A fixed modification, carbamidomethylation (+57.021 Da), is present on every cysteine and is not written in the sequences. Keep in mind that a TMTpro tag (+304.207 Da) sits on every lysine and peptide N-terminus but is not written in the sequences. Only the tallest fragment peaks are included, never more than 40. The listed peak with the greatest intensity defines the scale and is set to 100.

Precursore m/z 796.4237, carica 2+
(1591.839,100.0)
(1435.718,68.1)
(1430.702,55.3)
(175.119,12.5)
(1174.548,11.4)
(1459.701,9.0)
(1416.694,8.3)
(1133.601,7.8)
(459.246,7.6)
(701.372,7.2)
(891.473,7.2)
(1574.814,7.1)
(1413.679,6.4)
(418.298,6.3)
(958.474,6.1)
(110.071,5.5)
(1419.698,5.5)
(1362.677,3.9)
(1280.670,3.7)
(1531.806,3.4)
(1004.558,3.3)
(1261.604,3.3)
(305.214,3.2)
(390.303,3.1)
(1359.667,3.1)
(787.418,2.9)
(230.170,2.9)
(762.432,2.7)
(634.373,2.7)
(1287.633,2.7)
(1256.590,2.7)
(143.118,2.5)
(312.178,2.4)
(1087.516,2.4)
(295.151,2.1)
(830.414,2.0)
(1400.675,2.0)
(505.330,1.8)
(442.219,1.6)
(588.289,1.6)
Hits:
1. LSEQELEFHR (confidence 99%)
PTMs: only the fixed ones
Molecular formula: C64[13C]7H111N17[15N]2O22
Monoisotopic mass: 1590.8327 Da
Mass error: +0.1 ppm
Backbone bonds with an ion: 9 of 9
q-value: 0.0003
Precursor neutral mass: 1590.833 Da
Fragment ions: 110.07 (immonium H), 175.12 (y1), 295.15 (y2-NH3), 305.21 (cleaved tag), 312.18 (y2), 390.30 (a1), 418.30 (b1), 442.22 (y3-NH3), 459.25 (y3), 505.33 (b2), 588.29 (y4), 634.37 (b3), 701.37 (y5), 762.43 (b4), 787.42 (p-H2O^2+), 830.41 (y6), 891.47 (b5), 958.47 (y7), 1004.56 (b6), 1087.52 (y8), 1133.60 (b7), 1174.55 (y9), 1280.67 (b8), 1591.84 (p)

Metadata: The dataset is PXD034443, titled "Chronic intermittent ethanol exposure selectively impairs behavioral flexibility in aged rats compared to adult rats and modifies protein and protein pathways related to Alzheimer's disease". Organism of origin: Rattus norvegicus. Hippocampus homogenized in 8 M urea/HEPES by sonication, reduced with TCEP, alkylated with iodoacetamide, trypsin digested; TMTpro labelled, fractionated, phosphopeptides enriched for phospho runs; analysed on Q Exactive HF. Sample details: material: hippocampus; time: young adult (8 weeks old at start); tmt mix: ethanol gavage and water gavage rats; fraction: 15. enzyme=trypsin. Mass spectrometer used: Q Exactive HF.